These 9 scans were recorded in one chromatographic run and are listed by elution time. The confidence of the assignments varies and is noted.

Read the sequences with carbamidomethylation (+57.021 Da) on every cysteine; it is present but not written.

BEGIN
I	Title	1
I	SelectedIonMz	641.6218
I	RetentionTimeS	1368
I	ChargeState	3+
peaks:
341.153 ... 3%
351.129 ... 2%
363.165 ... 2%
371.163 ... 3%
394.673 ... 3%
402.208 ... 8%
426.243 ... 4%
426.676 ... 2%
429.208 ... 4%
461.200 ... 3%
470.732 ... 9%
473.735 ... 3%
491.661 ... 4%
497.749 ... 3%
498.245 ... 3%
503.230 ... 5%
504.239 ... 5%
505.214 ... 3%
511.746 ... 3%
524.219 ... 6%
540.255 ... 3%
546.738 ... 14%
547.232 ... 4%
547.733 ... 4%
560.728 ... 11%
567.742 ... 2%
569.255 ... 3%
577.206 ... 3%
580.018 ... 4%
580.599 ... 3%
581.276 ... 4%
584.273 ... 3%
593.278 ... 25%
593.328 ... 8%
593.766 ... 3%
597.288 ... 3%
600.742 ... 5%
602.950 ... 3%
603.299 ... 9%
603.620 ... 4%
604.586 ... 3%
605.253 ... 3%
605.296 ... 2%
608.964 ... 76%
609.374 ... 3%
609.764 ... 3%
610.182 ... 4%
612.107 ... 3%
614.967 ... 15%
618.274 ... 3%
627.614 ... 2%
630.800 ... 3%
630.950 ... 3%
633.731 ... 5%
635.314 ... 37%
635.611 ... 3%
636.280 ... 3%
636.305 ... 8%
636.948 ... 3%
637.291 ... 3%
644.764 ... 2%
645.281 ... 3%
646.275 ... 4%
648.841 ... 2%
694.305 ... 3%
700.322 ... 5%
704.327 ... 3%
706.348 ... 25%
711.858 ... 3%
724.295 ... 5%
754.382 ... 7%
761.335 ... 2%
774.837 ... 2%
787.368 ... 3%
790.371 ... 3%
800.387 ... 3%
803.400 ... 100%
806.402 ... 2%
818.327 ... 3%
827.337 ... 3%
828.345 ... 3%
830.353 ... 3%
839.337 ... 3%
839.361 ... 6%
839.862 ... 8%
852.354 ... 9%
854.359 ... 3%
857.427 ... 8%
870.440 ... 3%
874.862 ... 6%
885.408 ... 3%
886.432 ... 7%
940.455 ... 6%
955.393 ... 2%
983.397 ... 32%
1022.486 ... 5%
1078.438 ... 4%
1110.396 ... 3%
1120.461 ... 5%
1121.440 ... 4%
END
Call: LRSS(ph)AEQMHPAPYEAR
Match confidence: 0.65
Next best: LRS(ph)SAEQMHPAPYEAR [0.35]
These differ only in where the modification sits.
Peak annotations (first sequence): 803.400 -> y7, 608.964 -> parent-H3PO4³⁺, 635.314 -> y5, 983.397 -> b8, 706.348 -> y6, 560.728 -> b9²⁺, 852.354 -> b7, 470.732 -> y8²⁺, 402.208 -> y7²⁺, 839.862 -> b14²⁺ 13C, 754.382 -> b7-H3PO4, 839.361 -> b14²⁺, 940.455 -> y8, 524.219 -> b4, 874.862 -> b15²⁺, 1022.486 -> b9-H3PO4, 724.295 -> b6, 700.322 -> y12²⁺, 600.742 -> b10-NH3²⁺, 1120.461 -> b9, 426.243 -> b4-H3PO4, 429.208 -> int. PAPY, 618.274 -> y5-NH3, 885.408 -> b8-H3PO4, 790.371 -> b14-H3PO4²⁺, 635.611 -> parent-H2O³⁺, 461.200 -> int. APYE, 818.327 -> y14-H2O²⁺, 511.746 -> b9-H3PO4²⁺, 827.337 -> y14²⁺, 830.353 -> b14-H2O²⁺, 644.764 -> b11²⁺, 426.676 -> b7²⁺, 774.837 -> b13²⁺

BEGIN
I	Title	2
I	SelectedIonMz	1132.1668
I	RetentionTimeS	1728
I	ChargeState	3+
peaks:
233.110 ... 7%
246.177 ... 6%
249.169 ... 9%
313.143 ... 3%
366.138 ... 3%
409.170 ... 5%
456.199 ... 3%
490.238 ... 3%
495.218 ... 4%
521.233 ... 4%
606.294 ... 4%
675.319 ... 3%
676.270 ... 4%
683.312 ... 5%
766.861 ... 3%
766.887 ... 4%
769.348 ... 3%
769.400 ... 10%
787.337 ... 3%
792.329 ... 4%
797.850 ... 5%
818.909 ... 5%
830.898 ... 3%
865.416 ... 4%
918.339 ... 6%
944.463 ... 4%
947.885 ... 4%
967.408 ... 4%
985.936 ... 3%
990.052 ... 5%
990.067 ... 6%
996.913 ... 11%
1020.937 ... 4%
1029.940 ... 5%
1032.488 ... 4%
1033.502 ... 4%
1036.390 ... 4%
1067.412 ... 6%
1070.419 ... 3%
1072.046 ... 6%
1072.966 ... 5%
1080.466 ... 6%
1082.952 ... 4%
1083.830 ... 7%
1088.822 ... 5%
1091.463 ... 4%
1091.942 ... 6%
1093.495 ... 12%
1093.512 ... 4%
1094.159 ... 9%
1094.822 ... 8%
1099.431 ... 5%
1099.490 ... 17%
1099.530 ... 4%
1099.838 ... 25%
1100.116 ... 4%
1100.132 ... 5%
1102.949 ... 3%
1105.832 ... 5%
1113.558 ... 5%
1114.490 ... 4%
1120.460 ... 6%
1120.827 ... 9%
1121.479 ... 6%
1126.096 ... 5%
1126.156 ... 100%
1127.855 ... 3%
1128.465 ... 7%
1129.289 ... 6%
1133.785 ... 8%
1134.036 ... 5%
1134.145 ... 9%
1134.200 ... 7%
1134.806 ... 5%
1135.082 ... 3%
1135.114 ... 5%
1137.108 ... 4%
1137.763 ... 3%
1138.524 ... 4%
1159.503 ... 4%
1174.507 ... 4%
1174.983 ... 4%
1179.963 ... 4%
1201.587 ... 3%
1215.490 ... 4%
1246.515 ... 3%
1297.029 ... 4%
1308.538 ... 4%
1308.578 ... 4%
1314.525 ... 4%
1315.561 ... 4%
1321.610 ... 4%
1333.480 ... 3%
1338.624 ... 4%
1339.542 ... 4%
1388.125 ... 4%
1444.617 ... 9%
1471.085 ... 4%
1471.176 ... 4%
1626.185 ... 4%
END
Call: EPQTTVIHNPDGNKES(ph)TESSNTTIEDEDVK
Match confidence: 0.20
Next best: EPQTTVIHNPDGNKESTES(ph)SNTTIEDEDVK [0.15]; EPQTTVIHNPDGNKESTESS(ph)NTTIEDEDVK [0.05]; something else [0.60]
These differ only in where the modification sits.
Peak annotations (first sequence): 1126.156 -> parent-H2O³⁺, 1099.490 -> parent-H3PO4³⁺, 769.400 -> b7, 1444.617 -> b26-NH3²⁺, 246.177 -> y2, 1072.966 -> b19²⁺, 1020.937 -> b18-NH3²⁺, 865.416 -> b16-H3PO4²⁺, 1215.490 -> b22-NH3²⁺, 1032.488 -> y9-NH3, 830.898 -> b15²⁺

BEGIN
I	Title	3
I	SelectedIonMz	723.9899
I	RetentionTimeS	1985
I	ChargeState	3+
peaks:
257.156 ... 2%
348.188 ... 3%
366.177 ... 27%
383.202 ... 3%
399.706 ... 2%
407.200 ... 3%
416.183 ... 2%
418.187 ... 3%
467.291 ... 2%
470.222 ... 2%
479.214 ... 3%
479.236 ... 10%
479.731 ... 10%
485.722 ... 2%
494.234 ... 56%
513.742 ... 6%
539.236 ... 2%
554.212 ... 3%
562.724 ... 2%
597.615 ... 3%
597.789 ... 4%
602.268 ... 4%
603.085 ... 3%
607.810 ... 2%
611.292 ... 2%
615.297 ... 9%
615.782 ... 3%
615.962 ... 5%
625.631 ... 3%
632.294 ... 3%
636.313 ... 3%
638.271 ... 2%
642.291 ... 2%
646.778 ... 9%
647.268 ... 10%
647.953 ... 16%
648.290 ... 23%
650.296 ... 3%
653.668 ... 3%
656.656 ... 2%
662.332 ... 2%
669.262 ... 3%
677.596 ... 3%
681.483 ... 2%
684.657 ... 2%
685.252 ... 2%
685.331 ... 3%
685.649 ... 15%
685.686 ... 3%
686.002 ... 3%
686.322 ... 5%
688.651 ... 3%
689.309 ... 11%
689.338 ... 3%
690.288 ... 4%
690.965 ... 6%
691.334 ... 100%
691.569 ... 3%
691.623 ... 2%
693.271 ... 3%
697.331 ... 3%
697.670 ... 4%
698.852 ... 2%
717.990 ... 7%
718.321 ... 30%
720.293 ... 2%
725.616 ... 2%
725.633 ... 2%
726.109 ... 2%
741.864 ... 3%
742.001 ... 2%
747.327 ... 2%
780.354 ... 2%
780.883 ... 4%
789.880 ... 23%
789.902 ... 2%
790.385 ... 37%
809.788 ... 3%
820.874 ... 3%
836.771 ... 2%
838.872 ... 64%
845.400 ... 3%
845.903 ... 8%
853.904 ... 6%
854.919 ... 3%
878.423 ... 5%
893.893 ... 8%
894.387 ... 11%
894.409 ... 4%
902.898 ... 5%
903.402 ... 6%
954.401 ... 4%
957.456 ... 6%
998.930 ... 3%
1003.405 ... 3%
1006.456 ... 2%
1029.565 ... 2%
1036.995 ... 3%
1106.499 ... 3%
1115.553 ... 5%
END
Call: DLHQPSLSPAS(ph)PHSQGFER
Match confidence: 0.85
Next best: something else [0.15]
Peak annotations: 691.334 -> parent-H3PO4³⁺, 838.872 -> y15²⁺, 494.234 -> b4, 790.385 -> y15-H3PO4²⁺ 13C, 718.321 -> parent-NH3³⁺, 366.177 -> b3, 789.880 -> y15-H3PO4²⁺, 648.290 -> y17³⁺ 13C, 647.953 -> y17³⁺, 685.649 -> y18³⁺, 894.387 -> y16-NH3²⁺, 479.731 -> b9-NH3²⁺, 479.236 -> y8²⁺, 647.268 -> b12-NH3²⁺, 646.778 -> y11²⁺, 893.893 -> y16-H2O²⁺, 717.990 -> parent-H2O³⁺, 513.742 -> y9-H3PO4²⁺, 903.402 -> y16²⁺ 13C, 957.456 -> y8, 853.904 -> y16-H3PO4²⁺, 878.423 -> b8, 902.898 -> y16²⁺, 1115.553 -> b11-H3PO4, 690.288 -> y12²⁺, 597.789 -> y11-H3PO4²⁺, 602.268 -> y16³⁺, 636.313 -> y5, 554.212 -> y9-NH3²⁺, 638.271 -> y11-NH3²⁺, 470.222 -> y8-H2O²⁺, 562.724 -> y9²⁺

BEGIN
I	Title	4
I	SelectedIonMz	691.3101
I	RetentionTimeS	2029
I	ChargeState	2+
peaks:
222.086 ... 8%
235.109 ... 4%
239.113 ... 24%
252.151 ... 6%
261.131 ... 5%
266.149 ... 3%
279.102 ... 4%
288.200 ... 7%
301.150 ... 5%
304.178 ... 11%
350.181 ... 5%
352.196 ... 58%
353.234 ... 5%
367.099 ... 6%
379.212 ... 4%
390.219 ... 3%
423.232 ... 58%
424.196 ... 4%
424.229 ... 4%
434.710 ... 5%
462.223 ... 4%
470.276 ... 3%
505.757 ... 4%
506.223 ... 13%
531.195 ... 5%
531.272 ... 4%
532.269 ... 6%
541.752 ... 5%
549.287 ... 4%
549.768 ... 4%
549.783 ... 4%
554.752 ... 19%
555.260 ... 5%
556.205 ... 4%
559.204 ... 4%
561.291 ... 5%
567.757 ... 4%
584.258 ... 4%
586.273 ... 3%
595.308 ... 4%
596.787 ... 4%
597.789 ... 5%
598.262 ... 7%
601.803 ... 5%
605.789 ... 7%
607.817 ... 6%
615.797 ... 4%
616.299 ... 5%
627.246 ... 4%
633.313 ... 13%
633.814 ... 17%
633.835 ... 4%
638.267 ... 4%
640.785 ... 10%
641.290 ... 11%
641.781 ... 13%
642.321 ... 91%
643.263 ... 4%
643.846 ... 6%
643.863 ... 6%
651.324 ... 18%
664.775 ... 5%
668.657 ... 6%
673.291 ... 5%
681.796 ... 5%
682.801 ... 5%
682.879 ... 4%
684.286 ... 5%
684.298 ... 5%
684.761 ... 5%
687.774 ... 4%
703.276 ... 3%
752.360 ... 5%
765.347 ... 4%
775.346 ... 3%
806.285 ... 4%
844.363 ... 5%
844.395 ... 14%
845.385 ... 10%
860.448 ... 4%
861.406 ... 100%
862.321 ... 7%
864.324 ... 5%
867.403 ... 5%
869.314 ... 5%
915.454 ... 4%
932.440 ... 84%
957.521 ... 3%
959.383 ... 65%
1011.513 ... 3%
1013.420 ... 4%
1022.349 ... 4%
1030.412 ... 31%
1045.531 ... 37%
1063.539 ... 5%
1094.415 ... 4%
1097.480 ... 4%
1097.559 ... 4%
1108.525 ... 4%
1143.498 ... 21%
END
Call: THLAPYS(ph)DELR
Match confidence: 0.99
Peak annotations: 861.406 -> y7-H3PO4, 642.321 -> parent-H3PO4²⁺, 932.440 -> y8-H3PO4, 959.383 -> y7, 352.196 -> b3, 423.232 -> b4, 1045.531 -> y9-H3PO4, 1030.412 -> y8, 239.113 -> b2, 1143.498 -> y9, 641.290 -> y10²⁺ 13C, 640.785 -> y10²⁺, 288.200 -> y2, 862.321 -> y6, 532.269 -> y4, 682.801 -> parent-NH3²⁺, 867.403 -> b8-H3PO4, 301.150 -> y5-H3PO4²⁺, 555.260 -> b10-H3PO4²⁺, 752.360 -> b7-H3PO4, 1094.415 -> b9

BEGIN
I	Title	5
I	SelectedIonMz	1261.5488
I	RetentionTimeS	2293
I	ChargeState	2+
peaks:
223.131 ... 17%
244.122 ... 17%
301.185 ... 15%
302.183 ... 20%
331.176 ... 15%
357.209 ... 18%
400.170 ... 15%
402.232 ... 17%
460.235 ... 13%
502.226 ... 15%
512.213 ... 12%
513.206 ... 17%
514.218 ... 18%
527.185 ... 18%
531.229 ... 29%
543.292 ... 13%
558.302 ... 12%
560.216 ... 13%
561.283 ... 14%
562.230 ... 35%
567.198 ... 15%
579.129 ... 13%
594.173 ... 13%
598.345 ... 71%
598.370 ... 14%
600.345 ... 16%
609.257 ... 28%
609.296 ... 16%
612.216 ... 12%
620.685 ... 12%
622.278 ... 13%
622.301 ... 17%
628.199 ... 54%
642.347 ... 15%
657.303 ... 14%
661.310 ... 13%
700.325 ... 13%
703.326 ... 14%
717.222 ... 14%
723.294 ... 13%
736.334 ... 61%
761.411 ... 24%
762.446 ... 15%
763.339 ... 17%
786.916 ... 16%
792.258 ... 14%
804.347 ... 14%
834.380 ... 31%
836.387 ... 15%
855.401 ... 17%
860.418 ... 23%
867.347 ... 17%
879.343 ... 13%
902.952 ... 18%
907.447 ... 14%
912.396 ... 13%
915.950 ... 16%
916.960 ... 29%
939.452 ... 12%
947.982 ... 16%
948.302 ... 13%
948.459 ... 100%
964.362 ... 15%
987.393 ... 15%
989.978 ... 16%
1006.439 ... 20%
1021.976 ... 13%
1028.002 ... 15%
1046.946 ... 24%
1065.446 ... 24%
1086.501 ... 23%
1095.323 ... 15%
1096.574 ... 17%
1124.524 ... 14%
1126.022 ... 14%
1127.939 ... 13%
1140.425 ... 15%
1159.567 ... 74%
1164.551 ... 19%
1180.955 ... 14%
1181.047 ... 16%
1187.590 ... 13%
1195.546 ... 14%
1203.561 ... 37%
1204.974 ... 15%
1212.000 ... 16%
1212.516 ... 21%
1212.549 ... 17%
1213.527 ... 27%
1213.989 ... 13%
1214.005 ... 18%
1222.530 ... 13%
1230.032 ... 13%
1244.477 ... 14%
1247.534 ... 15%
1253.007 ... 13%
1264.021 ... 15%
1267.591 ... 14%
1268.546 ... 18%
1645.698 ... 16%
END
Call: EPGY(ph)TPPGAGNQNPPGM(ox)YPVTGPK
Match confidence: 0.55
Next best: EPGYT(ph)PPGAGNQNPPGM(ox)YPVTGPK [0.30]
These differ only in where the modification sits.
Peak annotations (first sequence): 948.459 -> y9-NH3, 1159.567 -> y11, 598.345 -> y6, 628.199 -> b5, 562.230 -> int. PPGM(ox)Y, 761.411 -> y7, 1212.549 -> parent-H3PO4²⁺, 402.232 -> y4, 989.978 -> y20-NH3²⁺, 301.185 -> y3, 879.343 -> b8, 939.452 -> y19-NH3²⁺

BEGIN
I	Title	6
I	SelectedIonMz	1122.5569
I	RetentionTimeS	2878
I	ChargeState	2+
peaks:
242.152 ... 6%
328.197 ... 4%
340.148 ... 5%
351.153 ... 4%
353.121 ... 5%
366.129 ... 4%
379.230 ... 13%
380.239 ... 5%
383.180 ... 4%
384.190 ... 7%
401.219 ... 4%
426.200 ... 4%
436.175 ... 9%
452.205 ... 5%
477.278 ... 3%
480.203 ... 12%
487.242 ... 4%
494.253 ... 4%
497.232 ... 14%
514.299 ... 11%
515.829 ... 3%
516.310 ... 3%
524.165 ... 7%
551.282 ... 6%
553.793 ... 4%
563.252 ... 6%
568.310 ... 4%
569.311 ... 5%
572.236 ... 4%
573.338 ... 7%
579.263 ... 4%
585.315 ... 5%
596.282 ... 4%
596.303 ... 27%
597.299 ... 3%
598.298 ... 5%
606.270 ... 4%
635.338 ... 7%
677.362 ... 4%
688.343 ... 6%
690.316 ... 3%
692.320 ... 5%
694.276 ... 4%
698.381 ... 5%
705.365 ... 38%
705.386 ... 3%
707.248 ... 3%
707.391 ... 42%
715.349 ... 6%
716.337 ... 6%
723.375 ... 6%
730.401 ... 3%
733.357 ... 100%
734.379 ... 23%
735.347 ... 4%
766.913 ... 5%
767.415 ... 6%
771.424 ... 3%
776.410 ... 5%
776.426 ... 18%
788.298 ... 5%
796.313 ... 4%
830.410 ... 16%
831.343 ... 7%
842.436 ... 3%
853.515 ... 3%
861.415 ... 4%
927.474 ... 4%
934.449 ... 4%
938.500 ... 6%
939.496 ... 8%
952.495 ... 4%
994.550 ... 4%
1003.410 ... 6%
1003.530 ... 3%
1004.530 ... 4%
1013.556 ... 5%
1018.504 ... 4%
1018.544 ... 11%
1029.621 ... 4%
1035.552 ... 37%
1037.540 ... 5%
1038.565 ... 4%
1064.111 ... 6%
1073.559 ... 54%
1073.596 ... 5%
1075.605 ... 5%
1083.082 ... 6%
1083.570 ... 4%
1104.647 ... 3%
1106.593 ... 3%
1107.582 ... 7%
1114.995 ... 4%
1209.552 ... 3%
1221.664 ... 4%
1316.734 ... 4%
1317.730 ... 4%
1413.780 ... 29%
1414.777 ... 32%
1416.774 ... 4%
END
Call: AS(ph)LENVHPPIAPPPTEIPER
Match confidence: 0.98
Peak annotations: 733.357 -> b7-H3PO4, 1073.559 -> parent-H3PO4²⁺, 707.391 -> y13²⁺, 1035.552 -> y9, 1414.777 -> y13 13C, 1413.780 -> y13, 596.303 -> b6-H3PO4, 830.410 -> b8-H3PO4, 497.232 -> b5-H3PO4, 514.299 -> y4, 384.190 -> y3-NH3, 635.338 -> int. PPPTEI, 831.343 -> b7, 573.338 -> int. PPIAPP, 767.415 -> y14-NH3²⁺, 938.500 -> y8, 698.381 -> y13-H2O²⁺, 766.913 -> y14-H2O²⁺, 994.550 -> y18-H2O²⁺, 553.793 -> y10²⁺, 401.219 -> y3, 1317.730 -> y12 13C, 694.276 -> b6, 927.474 -> b9-H3PO4, 596.282 -> b11-H2O²⁺, 1018.504 -> y9-NH3, 1316.734 -> y12, 1003.530 -> y18²⁺, 1209.552 -> b11, 1106.593 -> y10

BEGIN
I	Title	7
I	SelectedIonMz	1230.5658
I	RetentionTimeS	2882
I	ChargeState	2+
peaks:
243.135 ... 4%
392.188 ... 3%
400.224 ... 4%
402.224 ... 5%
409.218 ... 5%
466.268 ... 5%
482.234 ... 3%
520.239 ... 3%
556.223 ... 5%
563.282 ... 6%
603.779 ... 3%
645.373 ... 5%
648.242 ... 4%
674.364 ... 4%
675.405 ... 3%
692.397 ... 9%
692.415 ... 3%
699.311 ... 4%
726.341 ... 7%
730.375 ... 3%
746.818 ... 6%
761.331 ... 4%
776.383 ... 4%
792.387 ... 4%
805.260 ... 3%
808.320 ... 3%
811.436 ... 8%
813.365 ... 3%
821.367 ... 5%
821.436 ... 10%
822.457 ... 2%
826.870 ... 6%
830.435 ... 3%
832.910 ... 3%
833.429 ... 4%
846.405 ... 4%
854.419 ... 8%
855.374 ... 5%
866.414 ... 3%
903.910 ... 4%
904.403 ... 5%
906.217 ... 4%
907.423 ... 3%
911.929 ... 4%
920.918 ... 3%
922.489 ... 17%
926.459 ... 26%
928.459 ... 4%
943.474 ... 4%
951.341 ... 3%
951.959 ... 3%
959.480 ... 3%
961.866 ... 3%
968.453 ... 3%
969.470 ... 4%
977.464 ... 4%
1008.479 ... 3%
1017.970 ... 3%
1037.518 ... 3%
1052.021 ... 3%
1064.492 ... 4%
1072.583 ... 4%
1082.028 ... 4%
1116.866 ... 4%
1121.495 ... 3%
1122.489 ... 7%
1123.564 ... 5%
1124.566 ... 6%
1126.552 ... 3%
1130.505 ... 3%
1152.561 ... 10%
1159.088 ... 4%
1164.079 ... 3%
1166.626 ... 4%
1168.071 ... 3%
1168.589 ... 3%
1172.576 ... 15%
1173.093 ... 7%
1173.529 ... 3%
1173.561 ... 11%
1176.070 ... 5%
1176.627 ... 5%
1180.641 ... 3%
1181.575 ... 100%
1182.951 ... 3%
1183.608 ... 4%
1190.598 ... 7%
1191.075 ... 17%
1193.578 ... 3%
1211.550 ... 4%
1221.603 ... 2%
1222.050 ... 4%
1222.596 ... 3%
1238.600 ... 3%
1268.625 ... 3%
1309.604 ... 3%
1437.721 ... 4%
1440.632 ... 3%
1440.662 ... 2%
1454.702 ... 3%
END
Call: SLPELDRDKS(ph)DSDTEGLLFSR
Match confidence: 0.98
Peak annotations: 1181.575 -> parent-H3PO4²⁺, 926.459 -> b8, 922.489 -> y8, 821.436 -> y7, 854.419 -> y15-H3PO4²⁺, 811.436 -> b7, 726.341 -> int. PELDRD, 1124.566 -> y10, 1123.564 -> b10-H3PO4, 409.218 -> y3, 1222.050 -> parent-NH3²⁺, 977.464 -> b18-H3PO4²⁺, 776.383 -> y14-H3PO4²⁺, 911.929 -> y16-H3PO4²⁺, 692.415 -> y6, 392.188 -> y3-NH3, 1238.600 -> b11-H3PO4, 920.918 -> b17-H3PO4²⁺, 1037.518 -> y9, 1121.495 -> y19-H2O²⁺, 1130.505 -> y19²⁺, 1440.662 -> b13-H3PO4

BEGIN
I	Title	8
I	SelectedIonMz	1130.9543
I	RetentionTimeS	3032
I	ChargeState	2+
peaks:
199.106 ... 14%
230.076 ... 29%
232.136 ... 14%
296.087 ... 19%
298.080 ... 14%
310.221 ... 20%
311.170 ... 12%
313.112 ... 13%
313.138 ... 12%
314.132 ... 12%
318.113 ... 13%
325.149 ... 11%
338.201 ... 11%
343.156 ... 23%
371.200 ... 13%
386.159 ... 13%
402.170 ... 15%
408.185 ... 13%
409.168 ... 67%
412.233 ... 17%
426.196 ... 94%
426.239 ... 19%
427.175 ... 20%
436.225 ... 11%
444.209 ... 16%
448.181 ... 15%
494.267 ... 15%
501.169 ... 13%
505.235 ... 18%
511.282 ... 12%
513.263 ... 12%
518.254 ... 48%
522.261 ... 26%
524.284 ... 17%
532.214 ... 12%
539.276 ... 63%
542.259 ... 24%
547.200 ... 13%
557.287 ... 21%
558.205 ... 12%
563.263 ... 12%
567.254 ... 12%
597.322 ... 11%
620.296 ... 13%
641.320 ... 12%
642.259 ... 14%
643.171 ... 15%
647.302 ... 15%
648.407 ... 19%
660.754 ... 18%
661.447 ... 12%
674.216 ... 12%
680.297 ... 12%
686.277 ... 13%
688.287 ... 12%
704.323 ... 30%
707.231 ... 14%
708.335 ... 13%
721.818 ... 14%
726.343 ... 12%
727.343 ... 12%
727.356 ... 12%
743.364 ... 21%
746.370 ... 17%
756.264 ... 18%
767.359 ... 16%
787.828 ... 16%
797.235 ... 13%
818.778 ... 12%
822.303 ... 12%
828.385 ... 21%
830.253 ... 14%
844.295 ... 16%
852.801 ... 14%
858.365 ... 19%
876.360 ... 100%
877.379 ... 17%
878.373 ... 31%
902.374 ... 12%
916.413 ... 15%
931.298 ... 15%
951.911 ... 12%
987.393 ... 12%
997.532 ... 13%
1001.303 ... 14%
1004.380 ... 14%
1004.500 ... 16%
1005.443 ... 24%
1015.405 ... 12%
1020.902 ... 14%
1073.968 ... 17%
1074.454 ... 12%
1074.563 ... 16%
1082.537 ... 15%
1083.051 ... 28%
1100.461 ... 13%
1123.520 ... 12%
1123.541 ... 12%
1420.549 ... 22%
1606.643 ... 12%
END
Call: DNLTLWTS(ph)DMQGDGEEQNK
Match confidence: 0.55
Next best: DNLTLWT(ph)SDMQGDGEEQNK [0.45]
These differ only in where the modification sits.
Peak annotations (first sequence): 876.360 -> y8, 426.196 -> b4-H2O, 539.276 -> b5-H2O, 518.254 -> y4, 704.323 -> y6, 230.076 -> b2, 343.156 -> b3, 1420.549 -> y13-H3PO4, 557.287 -> b5, 743.364 -> b6, 427.175 -> b4-NH3, 858.365 -> y8-H2O, 844.295 -> y14-NH3²⁺, 444.209 -> b4, 647.302 -> y5, 852.801 -> y14²⁺, 371.200 -> y3-H2O, 1606.643 -> y14-H3PO4, 987.393 -> y9-NH3, 726.343 -> b6-NH3, 325.149 -> b3-H2O

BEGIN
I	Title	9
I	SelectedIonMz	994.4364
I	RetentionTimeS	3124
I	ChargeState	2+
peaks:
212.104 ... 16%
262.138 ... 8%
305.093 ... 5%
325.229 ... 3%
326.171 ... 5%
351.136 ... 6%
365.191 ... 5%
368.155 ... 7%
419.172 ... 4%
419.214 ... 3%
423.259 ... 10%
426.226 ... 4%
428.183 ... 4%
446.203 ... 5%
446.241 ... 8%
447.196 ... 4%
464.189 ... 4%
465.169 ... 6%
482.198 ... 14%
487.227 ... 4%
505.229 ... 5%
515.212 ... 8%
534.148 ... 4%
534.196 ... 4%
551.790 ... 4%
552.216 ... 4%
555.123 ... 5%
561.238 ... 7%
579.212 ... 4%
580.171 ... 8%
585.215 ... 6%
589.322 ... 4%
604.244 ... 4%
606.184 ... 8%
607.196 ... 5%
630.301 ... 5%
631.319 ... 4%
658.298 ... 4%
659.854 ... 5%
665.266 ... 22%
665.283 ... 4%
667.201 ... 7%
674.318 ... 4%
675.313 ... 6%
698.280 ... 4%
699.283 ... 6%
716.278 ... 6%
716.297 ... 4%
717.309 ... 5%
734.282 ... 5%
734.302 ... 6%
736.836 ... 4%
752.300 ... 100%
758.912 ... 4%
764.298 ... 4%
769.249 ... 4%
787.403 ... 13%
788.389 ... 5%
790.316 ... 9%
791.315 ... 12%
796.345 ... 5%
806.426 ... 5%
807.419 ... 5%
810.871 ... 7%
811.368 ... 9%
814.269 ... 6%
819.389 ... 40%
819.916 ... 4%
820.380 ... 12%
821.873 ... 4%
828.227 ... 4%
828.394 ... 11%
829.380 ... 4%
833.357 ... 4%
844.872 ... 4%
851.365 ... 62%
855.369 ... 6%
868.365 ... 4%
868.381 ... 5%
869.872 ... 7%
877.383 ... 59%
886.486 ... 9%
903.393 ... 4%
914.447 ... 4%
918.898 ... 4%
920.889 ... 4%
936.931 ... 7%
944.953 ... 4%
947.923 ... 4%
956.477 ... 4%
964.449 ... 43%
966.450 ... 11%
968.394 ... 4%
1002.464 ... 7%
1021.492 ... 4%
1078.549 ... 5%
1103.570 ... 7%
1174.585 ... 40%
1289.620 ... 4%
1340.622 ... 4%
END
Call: FSPNS(ph)SNPIIVSCGWDK
Match confidence: 0.60
Next best: FSPNSS(ph)NPIIVSCGWDK [0.40]
These differ only in where the modification sits.
Peak annotations (first sequence): 752.300 -> y6, 851.365 -> y7, 877.383 -> y15²⁺, 964.449 -> y8, 1174.585 -> y10, 665.266 -> y5, 828.394 -> y15-H3PO4²⁺, 262.138 -> y2, 580.171 -> int. PNS(ph)SN, 814.269 -> b7, 446.203 -> b4, 868.381 -> y15-H2O²⁺, 734.282 -> y6-H2O, 920.889 -> y16²⁺, 487.227 -> y4-H2O, 833.357 -> y7-H2O, 716.297 -> b7-H3PO4

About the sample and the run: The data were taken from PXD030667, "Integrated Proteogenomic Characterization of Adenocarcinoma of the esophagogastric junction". Organism of origin: Homo sapiens. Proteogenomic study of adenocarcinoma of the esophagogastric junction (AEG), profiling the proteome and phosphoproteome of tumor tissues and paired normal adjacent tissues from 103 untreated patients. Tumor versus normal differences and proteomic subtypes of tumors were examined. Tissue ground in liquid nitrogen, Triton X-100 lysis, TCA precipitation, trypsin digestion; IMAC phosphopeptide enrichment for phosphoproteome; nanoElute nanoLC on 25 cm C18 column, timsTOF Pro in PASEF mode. Digestion was done with trypsin.